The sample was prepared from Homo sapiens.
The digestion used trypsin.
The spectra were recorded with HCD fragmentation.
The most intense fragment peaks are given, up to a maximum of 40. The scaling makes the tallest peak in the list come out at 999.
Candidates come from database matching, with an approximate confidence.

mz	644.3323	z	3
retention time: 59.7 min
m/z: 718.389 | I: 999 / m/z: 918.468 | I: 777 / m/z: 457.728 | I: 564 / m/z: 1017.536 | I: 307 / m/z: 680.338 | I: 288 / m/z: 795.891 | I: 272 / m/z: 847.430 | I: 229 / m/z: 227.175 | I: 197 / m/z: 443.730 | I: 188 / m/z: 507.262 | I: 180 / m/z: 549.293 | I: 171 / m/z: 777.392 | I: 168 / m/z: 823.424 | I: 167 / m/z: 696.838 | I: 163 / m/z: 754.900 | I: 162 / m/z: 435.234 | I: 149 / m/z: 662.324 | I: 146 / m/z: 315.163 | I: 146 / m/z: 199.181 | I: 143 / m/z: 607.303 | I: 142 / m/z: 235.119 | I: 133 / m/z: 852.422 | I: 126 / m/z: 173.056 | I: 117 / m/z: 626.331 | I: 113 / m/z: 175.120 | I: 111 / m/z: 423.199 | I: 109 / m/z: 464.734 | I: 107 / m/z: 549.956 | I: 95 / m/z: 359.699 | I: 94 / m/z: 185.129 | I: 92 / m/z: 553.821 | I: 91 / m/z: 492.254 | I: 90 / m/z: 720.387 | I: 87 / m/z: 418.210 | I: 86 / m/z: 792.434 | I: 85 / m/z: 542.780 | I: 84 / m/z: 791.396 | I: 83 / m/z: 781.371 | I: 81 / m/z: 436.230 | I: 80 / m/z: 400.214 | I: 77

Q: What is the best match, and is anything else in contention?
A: (carb)-EIHGSLPHVAEPSVPYR
Posterior probability: 99%

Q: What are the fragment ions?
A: 173.06 = b1, 175.12 = y1, 235.12 = internal PH, 359.70 = y6++, 418.21 = y3-NH3, 423.20 = b3, 435.23 = y3, 457.73 = b8++, 507.26 = b9++, 542.78 = b10++, 607.30 = b11++, 626.33 = y11++, 662.32 = b6-H2O, 680.34 = b6, 718.39 = y6, 754.90 = y14++, 777.39 = b7, 823.42 = y15++, 847.43 = y7, 918.47 = y8, 1017.54 = y9

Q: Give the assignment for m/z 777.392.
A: Ion: b7. m/z: 777.392. Corresponds to the first 7 residues (EIHGSLP), charge 1+.

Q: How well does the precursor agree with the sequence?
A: theoretical_mz=644.3305; error=+2.8 ppm.

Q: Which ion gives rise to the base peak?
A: Ion y6 is the peak at m/z 718.389: the last 6 residues (PSVPYR), charge 1+.